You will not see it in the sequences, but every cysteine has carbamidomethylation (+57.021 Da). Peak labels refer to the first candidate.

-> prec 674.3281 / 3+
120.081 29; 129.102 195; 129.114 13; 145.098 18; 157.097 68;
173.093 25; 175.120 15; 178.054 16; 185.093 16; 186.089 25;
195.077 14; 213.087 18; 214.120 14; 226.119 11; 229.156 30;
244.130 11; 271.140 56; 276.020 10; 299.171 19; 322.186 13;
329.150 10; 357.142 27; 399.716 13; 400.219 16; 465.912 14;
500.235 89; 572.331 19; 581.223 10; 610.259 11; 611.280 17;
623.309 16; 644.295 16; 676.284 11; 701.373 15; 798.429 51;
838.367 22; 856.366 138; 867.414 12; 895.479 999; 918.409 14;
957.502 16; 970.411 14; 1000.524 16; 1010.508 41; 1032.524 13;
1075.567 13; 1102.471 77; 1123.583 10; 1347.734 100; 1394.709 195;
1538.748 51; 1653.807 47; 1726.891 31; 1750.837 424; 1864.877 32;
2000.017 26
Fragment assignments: 120.081 (F immonium), 129.102 (a(2)+), 129.114 (R immonium), 157.097 (b(2)+), 175.120 (y(1)+), 185.093 (SP internal), 213.087 (PD internal), 214.120 (VN internal), 271.140 (b(3)+), 322.186 (y(2)+), 357.142 (PDGS internal), 399.716 (y(6)++), 500.235 (PSSLD internal), 572.331 (y(4)+), 701.373 (y(5)+), 798.429 (y(6)+), 867.414 (y(16)-NH3++), 895.479 (y(7)+), 1010.508 (y(8)+), 1123.583 (y(9)+), 1394.709 (y(12)+), 1538.748 (y(14)+), 1653.807 (y(15)+), 1750.837 (y(16)+), 1864.877 (y(17)+)
Interpretation: GVNPDGSPSSLDPPEHLFR
Confidence: 99%
Molecular formula: C88H133N25O30 | Monoisotopic mass: 2019.9650 Da | Mass error: -1.3 ppm | Intensity explained: 76% | Organism: Homo sapiens | Cleavage: one end was not made by the enzyme

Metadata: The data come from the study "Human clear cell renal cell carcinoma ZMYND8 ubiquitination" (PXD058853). The sample was sourced from Homo sapiens. The sample: strain: HEK293T; material: cell lysate immunoprecipitate; genotype: overexpression of tagged ZMYND8, ubiquitin and SPOP. Cleaved with trypsin. The mass spectrometer was LTQ Orbitrap Elite. These are deconvoluted peaks, so an ion of higher charge, the precursor included, can appear at its 1+ m/z.